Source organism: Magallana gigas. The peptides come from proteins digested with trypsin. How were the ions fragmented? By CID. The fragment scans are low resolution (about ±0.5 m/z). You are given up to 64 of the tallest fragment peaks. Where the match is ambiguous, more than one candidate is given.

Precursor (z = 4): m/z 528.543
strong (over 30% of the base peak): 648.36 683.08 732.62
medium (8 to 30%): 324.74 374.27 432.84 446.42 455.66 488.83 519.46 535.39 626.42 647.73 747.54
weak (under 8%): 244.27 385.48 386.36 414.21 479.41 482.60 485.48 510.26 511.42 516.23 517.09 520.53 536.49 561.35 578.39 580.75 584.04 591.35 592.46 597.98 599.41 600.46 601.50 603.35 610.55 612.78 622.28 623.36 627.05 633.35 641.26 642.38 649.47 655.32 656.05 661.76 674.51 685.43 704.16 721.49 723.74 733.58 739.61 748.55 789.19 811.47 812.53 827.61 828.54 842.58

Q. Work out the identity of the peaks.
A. {"y(2)": 244.27, "y(5)(2+)": 324.74, "b(7)(2+) or y(6)(2+)": 374.27, "y(11)(3+) or b(12)(3+)": 455.66, "y(4)": 535.39, "y(4) 13C": 536.49, "b(11)(2+)": 626.42, "y(16)(3+)": 647.73, "y(5)": 648.36, "y(5) 13C": 649.47, "y(11)(2+) or b(12)(2+)": 683.08, "b(13)(2+)": 732.62, "y(6) or b(7)": 747.54, "y(7)-18": 842.58}

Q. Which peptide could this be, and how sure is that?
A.
- AVLDKYGFKNDIVLYQPK: confident, 99%